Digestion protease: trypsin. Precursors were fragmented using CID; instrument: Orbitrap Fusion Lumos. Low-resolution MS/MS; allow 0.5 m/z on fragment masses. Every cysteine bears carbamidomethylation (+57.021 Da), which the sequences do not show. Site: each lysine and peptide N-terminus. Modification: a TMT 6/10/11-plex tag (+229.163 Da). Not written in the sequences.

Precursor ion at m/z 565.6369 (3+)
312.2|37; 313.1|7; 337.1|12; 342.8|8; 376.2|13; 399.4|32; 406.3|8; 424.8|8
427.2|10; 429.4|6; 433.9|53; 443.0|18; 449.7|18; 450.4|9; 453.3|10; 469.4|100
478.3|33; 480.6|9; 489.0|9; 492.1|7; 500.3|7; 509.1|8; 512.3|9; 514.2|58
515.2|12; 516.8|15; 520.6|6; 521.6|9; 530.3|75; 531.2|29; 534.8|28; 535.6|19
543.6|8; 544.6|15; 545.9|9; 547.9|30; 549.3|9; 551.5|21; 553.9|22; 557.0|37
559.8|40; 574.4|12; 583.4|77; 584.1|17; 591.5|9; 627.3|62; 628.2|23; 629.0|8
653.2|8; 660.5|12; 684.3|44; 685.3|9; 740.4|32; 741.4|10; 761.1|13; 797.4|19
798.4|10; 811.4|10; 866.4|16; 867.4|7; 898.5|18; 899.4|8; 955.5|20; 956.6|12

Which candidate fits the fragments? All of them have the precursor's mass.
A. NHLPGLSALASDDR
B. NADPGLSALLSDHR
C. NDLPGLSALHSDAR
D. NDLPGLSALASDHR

B, which is NADPGLSALLSDHR.

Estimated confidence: confident
Explained peaks: 312.2 (y2); 399.4 (b6^2); 406.3 (y7^2); 427.2 (y3); 433.9 (b7-18^2); 443.0 (b7^2); 449.7 (y8^2); 469.4 (b8-18^2); 478.3 (b8^2); 512.3 (b3-18); 514.2 (y4); 515.2 (y4 M+1); 530.3 (b3); 531.2 (b3 M+1); 534.8 (y10^2 or b9^2); 559.8 (parent-18^3); 583.4 (y11^2); 591.5 (b10^2); 627.3 (y5 or b4); 684.3 (b5); 685.3 (b5 M+1); 740.4 (y6); 741.4 (y6 M+1); 761.1 (b13^2); 797.4 (b6); 798.4 (b6 M+1); 811.4 (y7); 866.4 (b7-18); 867.4 (b7-18 M+1); 898.5 (y8); 899.4 (y8 M+1); 955.5 (b8); 956.6 (b8 M+1)